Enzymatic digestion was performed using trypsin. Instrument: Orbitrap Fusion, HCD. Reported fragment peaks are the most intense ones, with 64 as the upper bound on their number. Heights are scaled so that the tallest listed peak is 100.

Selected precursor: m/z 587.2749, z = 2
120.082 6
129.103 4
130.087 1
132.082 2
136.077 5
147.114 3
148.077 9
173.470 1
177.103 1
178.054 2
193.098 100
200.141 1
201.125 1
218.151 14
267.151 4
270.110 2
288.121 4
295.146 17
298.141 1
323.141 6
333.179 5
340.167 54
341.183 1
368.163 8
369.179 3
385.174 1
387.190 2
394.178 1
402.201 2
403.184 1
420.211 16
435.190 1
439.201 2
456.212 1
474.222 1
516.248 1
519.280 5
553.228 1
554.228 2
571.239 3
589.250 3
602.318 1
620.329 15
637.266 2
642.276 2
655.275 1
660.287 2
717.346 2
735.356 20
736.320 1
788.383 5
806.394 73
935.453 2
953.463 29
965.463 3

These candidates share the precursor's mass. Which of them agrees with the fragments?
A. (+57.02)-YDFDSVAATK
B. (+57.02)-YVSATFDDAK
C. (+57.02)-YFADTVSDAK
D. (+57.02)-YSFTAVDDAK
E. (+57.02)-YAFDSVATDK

Answer: C

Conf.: 85%
Peak assignments:
mz,ion
120.082,immonium F
129.103,y1-H2O
130.087,y1-NH3
136.077,immonium Y
147.114,y1
193.098,a1
200.141,y2-H2O
201.125,y2-NH3
218.151,y2
270.110,internal ADT-H2O
288.121,internal ADT
333.179,y3
340.167,a2
368.163,b2
387.190,internal ADTV
402.201,y4-H2O
403.184,y4-NH3
420.211,y4
435.190,internal FADT
439.201,b3
519.280,y5
554.228,b4
602.318,y6-H2O
620.329,y6
637.266,b5-H2O
655.275,b5
717.346,y7-H2O
735.356,y7
788.383,y8-H2O
806.394,y8
935.453,y9-H2O
953.463,y9